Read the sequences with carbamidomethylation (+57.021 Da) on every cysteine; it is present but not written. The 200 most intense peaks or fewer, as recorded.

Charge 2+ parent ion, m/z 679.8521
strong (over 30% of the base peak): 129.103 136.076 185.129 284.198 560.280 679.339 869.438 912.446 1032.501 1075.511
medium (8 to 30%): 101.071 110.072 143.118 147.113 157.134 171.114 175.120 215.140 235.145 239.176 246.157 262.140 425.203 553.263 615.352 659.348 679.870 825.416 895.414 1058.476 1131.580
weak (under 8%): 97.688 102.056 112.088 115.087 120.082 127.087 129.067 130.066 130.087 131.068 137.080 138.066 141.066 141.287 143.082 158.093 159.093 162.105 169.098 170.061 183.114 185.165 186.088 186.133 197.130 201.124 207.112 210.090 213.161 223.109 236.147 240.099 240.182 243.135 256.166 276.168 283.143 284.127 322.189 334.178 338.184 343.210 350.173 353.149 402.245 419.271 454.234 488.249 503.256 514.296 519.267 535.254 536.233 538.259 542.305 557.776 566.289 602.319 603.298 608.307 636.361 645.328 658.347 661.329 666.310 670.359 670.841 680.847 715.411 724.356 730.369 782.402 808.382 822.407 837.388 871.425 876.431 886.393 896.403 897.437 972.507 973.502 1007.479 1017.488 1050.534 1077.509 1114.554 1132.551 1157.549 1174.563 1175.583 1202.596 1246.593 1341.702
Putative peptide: LAVYSTK[+43.0058]QYDK
Confidence: 90%
Formula: C61H95N15O20
Precursor error: +1.4 ppm
Intensity explained: 45%
Backbone bonds with an ion: 9 of 10
Measured neutral mass: 1357.690 Da
Order not shown by the fragments: L1-A2
Fragment annotation: {"147.113": "y1", "262.140": "y2", "425.203": "y3", "553.263": "y4", "724.356": "y5", "825.416": "y6", "912.446": "y7", "1075.511": "y8", "538.259": "y8 2+", "1174.563": "y9", "185.129": "b2", "284.198": "b3", "129.103": "y1-H2O", "130.087": "y1-NH3", "535.254": "y4-H2O", "536.233": "y4-NH3", "808.382": "y6-NH3", "895.414": "y7-NH3", "1058.476": "y8-NH3", "1157.549": "y9-NH3", "157.134": "a2", "670.841": "parent-H2O 2+", "143.118": "internal AV-CO", "171.114": "internal AV", "334.178": "internal AVY", "350.173": "internal VYS", "488.249": "internal STK[+43.0058]Q", "101.071": "Imm-Q", "136.076": "Imm-Y", "137.080": "Imm-Y iso1", "186.133": "b2 iso1"}

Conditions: Sample: Enterobacter cloacae. Recorded for this sample: strain: ATCC 23355; material: cell lysate; extract: streptavidin enrichment of click-labelled proteins. Protease for the digest: trypsin. Data were collected on Q Exactive Plus. Charge deconvolution was applied to those fragments whose charge was readable.